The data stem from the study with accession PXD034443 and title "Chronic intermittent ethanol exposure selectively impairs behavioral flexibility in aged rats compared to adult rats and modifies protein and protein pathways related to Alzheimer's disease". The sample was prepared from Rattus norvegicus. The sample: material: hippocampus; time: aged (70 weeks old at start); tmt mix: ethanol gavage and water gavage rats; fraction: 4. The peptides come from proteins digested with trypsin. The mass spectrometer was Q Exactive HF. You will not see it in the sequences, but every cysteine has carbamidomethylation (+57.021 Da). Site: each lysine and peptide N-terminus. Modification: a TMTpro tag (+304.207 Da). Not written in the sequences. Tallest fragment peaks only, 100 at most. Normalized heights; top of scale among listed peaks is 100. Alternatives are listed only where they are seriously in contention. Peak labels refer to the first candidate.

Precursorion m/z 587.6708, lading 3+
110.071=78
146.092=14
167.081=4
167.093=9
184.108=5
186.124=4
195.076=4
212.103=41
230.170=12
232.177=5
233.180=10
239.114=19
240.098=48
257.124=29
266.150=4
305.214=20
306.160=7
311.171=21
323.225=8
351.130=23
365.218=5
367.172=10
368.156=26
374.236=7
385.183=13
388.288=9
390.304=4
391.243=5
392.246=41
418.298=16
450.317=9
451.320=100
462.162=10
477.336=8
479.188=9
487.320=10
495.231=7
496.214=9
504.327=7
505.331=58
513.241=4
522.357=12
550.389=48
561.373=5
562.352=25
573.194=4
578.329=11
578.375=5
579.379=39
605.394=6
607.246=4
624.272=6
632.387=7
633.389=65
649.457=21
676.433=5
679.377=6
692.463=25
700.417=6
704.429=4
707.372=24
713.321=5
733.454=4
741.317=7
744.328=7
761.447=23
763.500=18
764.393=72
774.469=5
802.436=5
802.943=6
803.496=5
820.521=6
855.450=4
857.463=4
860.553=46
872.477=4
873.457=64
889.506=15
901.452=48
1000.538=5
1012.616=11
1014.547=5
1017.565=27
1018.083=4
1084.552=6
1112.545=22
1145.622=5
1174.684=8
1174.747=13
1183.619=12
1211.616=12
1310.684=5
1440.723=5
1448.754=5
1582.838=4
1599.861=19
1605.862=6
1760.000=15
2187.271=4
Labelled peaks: y1 +K 451.320, y2 +V 550.389, y3 +V 649.457, y4 +N 763.500, y5 +P 860.553, b1 +L 418.298, b2 +C 578.329, b3 +E 707.372, b4 +G 764.393, b5 +H 901.452, b7 +PN 1112.545, b8 +V 1211.616, b9 +V 1310.684, a1 390.304, a3 679.377, a5 873.457, a7 1084.552, a8 1183.619, int(PNV) 311.171, imm(H) 110.071, tag ion 305.214
First choice: LCEGHPNVVK, probability 0.99
Monoisotopic mass: 1759.9900 Da
Precursor error: +0.3 ppm
Matched intensity: 41%
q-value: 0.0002
Source protein: Ribosomal protein S6 kinase (Rps6ka5, D3ZY17)
Residues: 502-511